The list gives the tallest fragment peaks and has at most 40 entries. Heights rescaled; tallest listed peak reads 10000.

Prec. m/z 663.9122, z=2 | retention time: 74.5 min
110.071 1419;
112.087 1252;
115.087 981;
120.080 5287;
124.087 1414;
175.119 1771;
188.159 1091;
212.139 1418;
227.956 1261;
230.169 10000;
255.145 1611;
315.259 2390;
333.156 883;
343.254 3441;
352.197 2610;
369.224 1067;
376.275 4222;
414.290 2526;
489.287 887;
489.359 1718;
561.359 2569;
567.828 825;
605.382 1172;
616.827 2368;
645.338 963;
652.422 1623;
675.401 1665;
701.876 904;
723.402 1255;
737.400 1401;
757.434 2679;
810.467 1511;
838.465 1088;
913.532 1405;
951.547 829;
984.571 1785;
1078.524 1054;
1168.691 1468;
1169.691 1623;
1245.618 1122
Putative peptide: (+229.16)-LAFNYIK(+229.16), probability 99%
Calculated monoisotopic mass: 1325.8113 Da | Protein: Nucleosome-remodeling factor subunit NURF301 (E(bx), Q9W0T1) | Organism: Drosophila melanogaster
Explained peaks:
110.071 1419 (?);
112.087 1252 (?);
115.087 981 (?);
120.080 5287 (Imm-F);
124.087 1414 (?);
175.119 1771 (?);
188.159 1091 (?);
212.139 1418 (?);
227.956 1261 (?);
230.169 10000 (whole tag);
255.145 1611 (?);
315.259 2390 (a_1);
333.156 883 (int(AFN));
343.254 3441 (b_1);
352.197 2610 (?);
369.224 1067 (?);
376.275 4222 (y_1);
414.290 2526 (b_2);
489.287 887 (?);
489.359 1718 (y_2);
561.359 2569 (b_3);
567.828 825 (?);
605.382 1172 (?);
616.827 2368 (?);
645.338 963 (?);
652.422 1623 (y_3);
675.401 1665 (b_4);
701.876 904 (?);
723.402 1255 (?);
737.400 1401 (?);
757.434 2679 (?);
810.467 1511 (a_5);
838.465 1088 (b_5);
913.532 1405 (y_5);
951.547 829 (b_6);
984.571 1785 (y_6);
1078.524 1054 (?);
1168.691 1468 (?);
1169.691 1623 (?);
1245.618 1122 (?)

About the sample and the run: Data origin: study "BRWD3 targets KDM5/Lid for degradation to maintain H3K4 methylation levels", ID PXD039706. Taxonomy: Drosophila melanogaster. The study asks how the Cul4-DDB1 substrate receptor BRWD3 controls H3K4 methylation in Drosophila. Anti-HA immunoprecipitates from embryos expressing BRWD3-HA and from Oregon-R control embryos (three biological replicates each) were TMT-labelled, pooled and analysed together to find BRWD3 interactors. Recorded for this sample: material: embryos; time: 18-24 h after egg laying; extract: anti-HA immunoprecipitation; mixed conditions: BRWD3-HA IP and Oregon-R control IP, 3 replicates each. The proteins had been digested by trypsin. These are HCD spectra acquired on Orbitrap Fusion.